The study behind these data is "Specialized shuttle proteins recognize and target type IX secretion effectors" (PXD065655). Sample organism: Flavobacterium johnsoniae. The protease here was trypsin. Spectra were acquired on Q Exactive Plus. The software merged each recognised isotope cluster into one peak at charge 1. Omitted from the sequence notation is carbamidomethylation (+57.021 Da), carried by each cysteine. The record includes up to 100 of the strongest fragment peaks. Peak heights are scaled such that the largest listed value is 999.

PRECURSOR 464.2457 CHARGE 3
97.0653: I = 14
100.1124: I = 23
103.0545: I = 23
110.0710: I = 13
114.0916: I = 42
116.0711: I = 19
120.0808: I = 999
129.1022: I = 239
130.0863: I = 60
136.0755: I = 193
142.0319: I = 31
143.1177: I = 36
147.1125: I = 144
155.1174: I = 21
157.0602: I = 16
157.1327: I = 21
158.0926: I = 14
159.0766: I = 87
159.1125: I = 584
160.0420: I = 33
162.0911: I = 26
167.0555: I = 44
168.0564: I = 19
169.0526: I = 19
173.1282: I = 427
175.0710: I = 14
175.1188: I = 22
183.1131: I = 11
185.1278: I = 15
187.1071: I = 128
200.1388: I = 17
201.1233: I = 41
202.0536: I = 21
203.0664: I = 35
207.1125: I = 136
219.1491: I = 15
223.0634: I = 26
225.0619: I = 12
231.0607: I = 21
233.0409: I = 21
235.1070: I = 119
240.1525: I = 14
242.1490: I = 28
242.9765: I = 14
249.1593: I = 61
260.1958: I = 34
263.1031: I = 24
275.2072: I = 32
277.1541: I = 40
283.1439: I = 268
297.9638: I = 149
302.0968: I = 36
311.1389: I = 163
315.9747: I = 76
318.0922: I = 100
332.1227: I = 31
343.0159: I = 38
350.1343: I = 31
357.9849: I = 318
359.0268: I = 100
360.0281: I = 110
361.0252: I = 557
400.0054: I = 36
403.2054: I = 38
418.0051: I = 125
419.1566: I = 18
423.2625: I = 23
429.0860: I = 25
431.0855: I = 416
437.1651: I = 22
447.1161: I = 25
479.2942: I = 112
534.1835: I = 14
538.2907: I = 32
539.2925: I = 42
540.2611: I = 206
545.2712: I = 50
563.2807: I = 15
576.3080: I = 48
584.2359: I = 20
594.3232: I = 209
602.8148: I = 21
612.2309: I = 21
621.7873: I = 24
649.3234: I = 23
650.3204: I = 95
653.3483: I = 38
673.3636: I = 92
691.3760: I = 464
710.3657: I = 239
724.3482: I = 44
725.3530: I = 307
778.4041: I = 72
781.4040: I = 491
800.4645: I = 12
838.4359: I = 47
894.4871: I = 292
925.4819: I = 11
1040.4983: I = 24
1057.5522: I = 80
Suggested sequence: SVFYLAGIHNNR
How sure: 99%
Close rivals: none close
Modified residues: none
Monoisotopic mass: 1389.7153 Da
Intensity explained: 34%
Bonds covered: 9 of 11
Protein match: Dipeptidyl aminopeptidase/acylaminoacyl peptidase (SAMN05444388_111135, A0A1M5THK4)
Position in protein: 497-508
Measured neutral mass: 1389.715 Da
Peptide ends: one end was not made by the enzyme
Residues the ladder does not order: S1-V2
Annotated peaks: H immonium (110.07), F immonium (120.08), Y immonium (136.08), y1-NH3 (158.09), a2 (159.11), y1 (175.12), b2 (187.11), int LAG (242.15), y3 (403.21), y4 (540.26), y10²⁺ (602.81), y5 (653.35), y6 (710.37), y7 (781.40), y8 (894.49), y9 (1057.55)